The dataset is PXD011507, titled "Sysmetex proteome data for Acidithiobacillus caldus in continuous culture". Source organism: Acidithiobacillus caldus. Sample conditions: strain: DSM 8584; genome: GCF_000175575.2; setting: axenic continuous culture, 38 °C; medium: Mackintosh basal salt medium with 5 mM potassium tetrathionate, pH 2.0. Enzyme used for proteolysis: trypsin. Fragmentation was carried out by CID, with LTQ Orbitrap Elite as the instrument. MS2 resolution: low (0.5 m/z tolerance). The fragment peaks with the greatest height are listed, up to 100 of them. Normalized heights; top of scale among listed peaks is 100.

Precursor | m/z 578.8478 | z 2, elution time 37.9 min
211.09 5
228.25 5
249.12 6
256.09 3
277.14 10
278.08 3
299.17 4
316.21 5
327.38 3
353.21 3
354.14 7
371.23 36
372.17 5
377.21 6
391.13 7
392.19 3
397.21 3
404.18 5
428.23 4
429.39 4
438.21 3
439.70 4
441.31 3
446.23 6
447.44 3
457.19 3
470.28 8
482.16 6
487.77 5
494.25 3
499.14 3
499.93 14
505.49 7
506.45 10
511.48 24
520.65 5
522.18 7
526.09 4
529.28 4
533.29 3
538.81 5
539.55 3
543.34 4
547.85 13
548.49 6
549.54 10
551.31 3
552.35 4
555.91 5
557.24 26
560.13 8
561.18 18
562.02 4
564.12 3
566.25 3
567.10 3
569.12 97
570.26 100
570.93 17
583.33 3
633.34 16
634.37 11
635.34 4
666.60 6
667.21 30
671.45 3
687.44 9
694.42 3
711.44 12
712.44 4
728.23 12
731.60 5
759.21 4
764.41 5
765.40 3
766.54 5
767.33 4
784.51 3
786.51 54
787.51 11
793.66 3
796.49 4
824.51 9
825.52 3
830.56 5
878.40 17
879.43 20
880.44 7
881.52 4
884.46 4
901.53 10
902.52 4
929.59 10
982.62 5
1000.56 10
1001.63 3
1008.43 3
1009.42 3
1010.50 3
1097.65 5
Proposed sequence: RVDVIQIGTR (very strong, 99%)
PTMs: none | Monoisotopic mass: 1155.6724 Da | Intensity explained: 37% | Source protein: 3-deoxy-7-phosphoheptulonate synthase (BAE27_06605, A0A1E7YZJ6) | Protein's organism: Acidithiobacillus caldus | Residues the ladder does not order: G8-R10
Ion assignments:
a2: 228.25
y3-NH3: 316.21
b3-H2O: 353.21
b3-NH3: 354.14
b3: 371.23
b3+i: 372.17
y4: 446.23
b4: 470.28
y5-NH3: 557.24
precursor-H2O^2: 570.26
b5: 583.33
y6: 687.44
b6-NH3: 694.42
b6: 711.44
b6+i: 712.44
y7: 786.51
y7+i: 787.51
b7: 824.51
b7+i: 825.52
y8-NH3: 884.46
y8: 901.53
y8+i: 902.52
y9: 1000.56
y9+i: 1001.63